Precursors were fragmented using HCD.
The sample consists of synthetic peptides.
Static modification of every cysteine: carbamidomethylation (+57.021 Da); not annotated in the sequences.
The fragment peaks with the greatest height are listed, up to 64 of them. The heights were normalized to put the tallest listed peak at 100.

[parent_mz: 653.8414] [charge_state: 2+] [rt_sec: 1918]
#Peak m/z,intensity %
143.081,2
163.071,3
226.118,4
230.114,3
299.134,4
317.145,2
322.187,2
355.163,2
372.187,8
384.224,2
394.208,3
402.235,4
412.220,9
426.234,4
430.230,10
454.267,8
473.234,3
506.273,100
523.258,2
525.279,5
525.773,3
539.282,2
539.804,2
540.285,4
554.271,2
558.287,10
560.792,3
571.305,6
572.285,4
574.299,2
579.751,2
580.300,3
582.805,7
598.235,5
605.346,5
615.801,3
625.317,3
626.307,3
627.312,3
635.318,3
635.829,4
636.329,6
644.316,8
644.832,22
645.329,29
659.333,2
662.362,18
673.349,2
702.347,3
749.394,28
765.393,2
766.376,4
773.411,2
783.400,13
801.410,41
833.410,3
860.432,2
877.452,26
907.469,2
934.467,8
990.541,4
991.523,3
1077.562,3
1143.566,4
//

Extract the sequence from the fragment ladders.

Precursor neutral mass is 1305.668 Da (m/z 653.8414, charge state 2+).

From a start of water plus a proton (19.018), the y ions read from the C-terminal end:
y2 322.187: +303.169 = a gap consistent with F + R
y4 506.273: +184.086 = a gap consistent with P + S
y5 605.346: +99.073 = V
y6 662.362: +57.016 = G
y7 749.394: +87.032 = S
y8 877.452: +128.058 = Q
y9 990.541: +113.089 = L/I
y10 1077.562: +87.021 = S
Delta (MH+ - last y): 229.11 = a gap consistent with Q + T

b ladder (N-terminus first), start = proton (1.007):
b2 143.081: +142.074 = tentatively A + A
b3 230.114: +87.033 = S
b4 317.145: +87.031 = S
b5 430.230: +113.085 = L/I
b6 558.287: +128.057 = Q
b8 702.347: +144.060 = a gap consistent with G + S
b9 801.410: +99.063 = V

From these steps alone: [142.074]SSLQSGV[184.086][303.169]. Read L as L or I.

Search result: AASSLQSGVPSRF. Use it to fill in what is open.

AA weighs 142.074, for the gap of 142.074.
PS weighs 184.085, for the gap of 184.086.
RF weighs 303.170, for the gap of 303.169.
Calculated mass 1305.668 Da; observed 1305.668 Da.

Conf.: 0.99
Peak labels: 143.081 is b2, 230.114 is b3, 299.134 is b4-H2O, 317.145 is b4, 322.187 is y2, 372.187 is int(QSGV), 402.235 is a5, 412.220 is b5-H2O, 430.230 is b5, 506.273 is y4, 558.287 is b6, 571.305 is b12^2, 582.805 is y11^2, 605.346 is y5, 627.312 is b7-H2O, 644.832 is parent-H2O^2, 645.329 is parent-H2O^2 13C, 662.362 is y6, 702.347 is b8, 749.394 is y7, 773.411 is a9, 783.400 is b9-H2O, 801.410 is b9, 860.432 is y8-NH3, 877.452 is y8, 990.541 is y9, 1077.562 is y10